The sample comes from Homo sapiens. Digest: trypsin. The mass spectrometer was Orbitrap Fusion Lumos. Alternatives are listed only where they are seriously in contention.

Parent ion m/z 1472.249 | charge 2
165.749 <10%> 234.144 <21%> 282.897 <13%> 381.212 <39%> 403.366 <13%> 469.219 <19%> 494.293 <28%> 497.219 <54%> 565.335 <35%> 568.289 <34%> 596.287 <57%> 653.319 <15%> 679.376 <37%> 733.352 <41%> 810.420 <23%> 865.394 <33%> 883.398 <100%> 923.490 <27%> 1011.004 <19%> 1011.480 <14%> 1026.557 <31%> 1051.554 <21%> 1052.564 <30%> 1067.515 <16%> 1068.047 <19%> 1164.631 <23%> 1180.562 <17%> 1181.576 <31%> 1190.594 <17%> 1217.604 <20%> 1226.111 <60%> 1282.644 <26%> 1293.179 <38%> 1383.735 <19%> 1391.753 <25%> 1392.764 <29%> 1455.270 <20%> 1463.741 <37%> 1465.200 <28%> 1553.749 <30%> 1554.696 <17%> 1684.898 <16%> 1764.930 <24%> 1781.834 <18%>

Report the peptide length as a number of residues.
26 residues in total.

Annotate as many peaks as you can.
y2: 234.144
y3: 381.212
a4: 469.219
y4: 494.293
b4: 497.219
y5: 565.335
a5: 568.289
b5: 596.287
b6: 653.319
y6: 679.376
y7: 810.420
b8-H2O: 865.394
b8: 883.398
y8: 923.490
b18^2: 1011.004
y9: 1051.554
y10: 1164.631
b11: 1180.562
b21-NH3^2: 1181.576
y12: 1391.753
y12 13C: 1392.764
precursor-NH3^2: 1463.741

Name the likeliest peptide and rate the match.
LMDHVGTEPSIKEDQVIQLMNAIFSK
Posterior probability: 99%

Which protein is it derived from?
Dolichyl-diphosphooligosaccharide--protein glycosyltransferase subunit 2 (RPN2, P04844), residues 218 to 243.